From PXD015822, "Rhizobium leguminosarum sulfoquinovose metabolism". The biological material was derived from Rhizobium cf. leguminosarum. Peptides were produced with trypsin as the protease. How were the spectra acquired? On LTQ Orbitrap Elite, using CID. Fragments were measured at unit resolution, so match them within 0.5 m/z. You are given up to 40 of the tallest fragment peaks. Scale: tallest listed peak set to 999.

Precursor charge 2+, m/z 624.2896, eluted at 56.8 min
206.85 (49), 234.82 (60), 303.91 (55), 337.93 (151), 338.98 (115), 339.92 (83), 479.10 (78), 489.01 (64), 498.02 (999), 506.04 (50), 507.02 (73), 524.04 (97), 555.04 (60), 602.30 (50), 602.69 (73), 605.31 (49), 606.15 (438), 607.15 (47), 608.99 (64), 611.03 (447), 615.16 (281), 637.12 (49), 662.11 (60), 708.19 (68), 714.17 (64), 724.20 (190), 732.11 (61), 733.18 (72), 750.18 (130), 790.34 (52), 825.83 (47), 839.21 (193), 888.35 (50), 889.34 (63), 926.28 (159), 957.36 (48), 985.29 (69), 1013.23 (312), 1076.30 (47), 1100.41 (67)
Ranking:
1. FSSSDLIC(+57.02)YR	confident, 99%
Modified residues: carbamidomethylation on C8
Formula: C54H82N14O18S
Calculated mass: 1246.5652 Da
Residues whose order the peaks leave open: Y9-R10
Ions assigned: 206.85 -> a2 | 234.82 -> b2 | 303.91 -> b3-18 | 337.93 -> y2 | 498.02 -> y3 | 506.04 -> b5-18 | 524.04 -> b5 | 611.03 -> y4 | 615.16 -> prec-18^2+ | 637.12 -> b6 | 724.20 -> y5 | 732.11 -> b7-18 | 733.18 -> b7-17 | 750.18 -> b7 | 839.21 -> y6 | 926.28 -> y7 | 1013.23 -> y8 | 1100.41 -> y9